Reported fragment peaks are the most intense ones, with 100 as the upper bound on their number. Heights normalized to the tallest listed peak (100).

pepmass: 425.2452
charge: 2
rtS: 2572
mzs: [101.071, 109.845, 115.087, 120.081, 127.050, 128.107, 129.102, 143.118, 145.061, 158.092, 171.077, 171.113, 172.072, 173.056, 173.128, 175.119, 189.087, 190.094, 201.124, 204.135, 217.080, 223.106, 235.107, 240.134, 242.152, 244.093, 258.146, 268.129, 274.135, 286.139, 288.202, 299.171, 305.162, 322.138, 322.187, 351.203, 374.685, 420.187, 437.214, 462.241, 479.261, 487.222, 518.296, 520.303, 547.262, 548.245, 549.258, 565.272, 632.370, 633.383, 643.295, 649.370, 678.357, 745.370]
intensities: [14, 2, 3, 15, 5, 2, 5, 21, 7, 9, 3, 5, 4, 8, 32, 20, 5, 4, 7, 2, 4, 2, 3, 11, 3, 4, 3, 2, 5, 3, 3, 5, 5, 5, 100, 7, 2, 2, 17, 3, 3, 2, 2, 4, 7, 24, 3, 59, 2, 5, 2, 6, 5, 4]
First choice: TVAVQFGK
Confidence: toss-up, 50%
Also possible: none
Annotation: y2 204.135 | y3 351.203 | y4 479.261 | y4++ 240.134 | y6 649.370 | b2 201.124 | y1-H2O 129.102 | y4-NH3 462.241 | a2 173.128 | Imm-Q 101.071 | Imm-F 120.081

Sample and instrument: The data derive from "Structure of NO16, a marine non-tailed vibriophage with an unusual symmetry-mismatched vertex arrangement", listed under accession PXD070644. Species in the dataset: Vibrio anguillarum and Elsinorevirus NO16. The study solves the cryo-EM structure of the non-tailed marine vibriophage NO16 and uses proteomics to identify the proteins in the virion. One run is the whole purified virion preparation. The other is a 60 kDa SDS-PAGE band excised to identify contaminants of the purification. Purified virions were digested with trypsin on S-Trap; a 60 kDa gel band was digested in-gel with trypsin. NanoLC on a C18 column, 47 min gradient, Orbitrap Exploris 240, DDA top 20, HCD, positive mode. Sample details: strain: NO16; material: purified virions; extract: S-Trap trypsin digestion; genome: MH730557. The protease used was trypsin. Tandem mass spectra were obtained on Orbitrap Exploris 240 by means of HCD fragmentation.